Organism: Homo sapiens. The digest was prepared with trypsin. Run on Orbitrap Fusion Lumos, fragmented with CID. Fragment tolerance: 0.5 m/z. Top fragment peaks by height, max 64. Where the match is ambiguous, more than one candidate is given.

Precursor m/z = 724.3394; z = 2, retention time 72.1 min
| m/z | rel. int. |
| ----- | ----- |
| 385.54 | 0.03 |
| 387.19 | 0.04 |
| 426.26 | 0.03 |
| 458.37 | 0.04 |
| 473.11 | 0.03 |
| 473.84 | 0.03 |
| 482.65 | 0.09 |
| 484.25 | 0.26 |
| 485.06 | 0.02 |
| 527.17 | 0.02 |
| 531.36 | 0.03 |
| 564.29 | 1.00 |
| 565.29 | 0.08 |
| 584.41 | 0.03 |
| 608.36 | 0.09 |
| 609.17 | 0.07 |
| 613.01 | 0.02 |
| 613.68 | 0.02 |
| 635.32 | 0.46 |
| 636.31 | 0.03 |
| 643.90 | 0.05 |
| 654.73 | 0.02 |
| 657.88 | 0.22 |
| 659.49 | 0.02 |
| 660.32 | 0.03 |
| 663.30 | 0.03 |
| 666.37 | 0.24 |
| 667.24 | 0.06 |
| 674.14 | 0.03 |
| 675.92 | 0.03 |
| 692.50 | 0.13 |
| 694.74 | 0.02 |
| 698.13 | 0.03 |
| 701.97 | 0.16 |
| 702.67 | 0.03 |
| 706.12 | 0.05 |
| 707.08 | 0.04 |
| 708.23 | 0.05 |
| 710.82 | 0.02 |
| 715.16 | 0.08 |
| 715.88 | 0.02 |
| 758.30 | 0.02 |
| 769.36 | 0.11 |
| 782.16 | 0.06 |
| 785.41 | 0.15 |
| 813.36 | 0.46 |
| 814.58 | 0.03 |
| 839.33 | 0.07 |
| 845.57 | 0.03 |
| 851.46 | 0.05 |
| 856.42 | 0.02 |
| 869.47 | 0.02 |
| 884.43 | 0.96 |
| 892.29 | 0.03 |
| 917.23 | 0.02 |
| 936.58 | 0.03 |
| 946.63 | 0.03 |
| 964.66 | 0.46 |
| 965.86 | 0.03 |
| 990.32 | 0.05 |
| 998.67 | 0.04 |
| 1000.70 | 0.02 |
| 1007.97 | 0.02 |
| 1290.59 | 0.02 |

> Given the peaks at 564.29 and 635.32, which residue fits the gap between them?
The peaks are 71.03 apart, matching alanine (A) with residue mass 71.04.

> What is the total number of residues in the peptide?
Its length is 10 residues.

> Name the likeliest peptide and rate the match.
(tmt)-EVC(triox)GFAPYER
Match confidence: 90%

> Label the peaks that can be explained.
[(458.37, "b2"), (564.29, "y4"), (565.29, "y4 13C"), (635.32, "y5"), (636.31, "y5 13C"), (666.37, "b4"), (667.24, "b4 13C"), (715.16, "precursor-H2O^2+"), (785.41, "a5"), (813.36, "b5"), (839.33, "y7"), (856.42, "a6"), (884.43, "b6"), (990.32, "y8")]

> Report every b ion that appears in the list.
b2, b4, b5 and b6.

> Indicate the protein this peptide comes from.
Large ribosomal subunit protein eL36 (RPL36, Q9Y3U8), residues 46 to 55.

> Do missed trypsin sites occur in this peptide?
No.